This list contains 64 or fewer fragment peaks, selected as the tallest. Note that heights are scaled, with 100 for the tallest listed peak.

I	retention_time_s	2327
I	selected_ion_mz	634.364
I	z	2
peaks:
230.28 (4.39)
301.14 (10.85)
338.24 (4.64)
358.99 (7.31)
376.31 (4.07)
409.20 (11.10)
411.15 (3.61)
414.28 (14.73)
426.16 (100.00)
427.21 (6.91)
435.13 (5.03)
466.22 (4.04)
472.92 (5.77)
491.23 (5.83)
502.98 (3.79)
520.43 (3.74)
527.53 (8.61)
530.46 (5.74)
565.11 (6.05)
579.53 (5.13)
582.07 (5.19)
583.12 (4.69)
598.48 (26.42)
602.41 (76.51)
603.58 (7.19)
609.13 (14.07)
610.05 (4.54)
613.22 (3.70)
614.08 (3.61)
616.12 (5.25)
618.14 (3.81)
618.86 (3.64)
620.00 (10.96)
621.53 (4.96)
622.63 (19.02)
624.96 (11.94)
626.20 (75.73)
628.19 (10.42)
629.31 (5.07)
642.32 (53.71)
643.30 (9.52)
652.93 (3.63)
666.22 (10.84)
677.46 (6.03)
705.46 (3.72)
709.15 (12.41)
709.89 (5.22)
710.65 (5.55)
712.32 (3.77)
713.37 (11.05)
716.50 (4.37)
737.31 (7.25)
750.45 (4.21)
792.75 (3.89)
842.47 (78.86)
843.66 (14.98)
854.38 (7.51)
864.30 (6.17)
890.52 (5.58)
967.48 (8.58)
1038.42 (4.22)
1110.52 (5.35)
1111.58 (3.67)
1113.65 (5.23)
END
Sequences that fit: {"(+229.16)-AILDAEPGPR": "99%"}
Formula: C53[13C]4H95N14[15N]O17; Backbone bonds with an ion: 5 of 9; Neutral mass: 1266.713 Da
What each peak is: y4 at 426.16; b6 at 842.47; y6 at 626.20; b4 at 642.32; b6+i at 843.66; b2 at 414.28; y4-NH3 at 409.20; b5 at 713.37; b1 at 301.14; b4+i at 643.30; y9 at 967.48; y8 at 854.38; y4+i at 427.21

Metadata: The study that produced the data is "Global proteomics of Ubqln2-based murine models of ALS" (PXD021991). The study covers Homo sapiens and Mus musculus. Sample details: material: hippocampus; tmt channels: Ubqln2 knockout and wild type littermates mixed; method: TMT10-plex SPS-MS3, Orbitrap Fusion; fraction: 1. The enzyme used for digestion was trypsin. Note that fragmentation was by CID. MS2 resolution: low (0.5 m/z tolerance).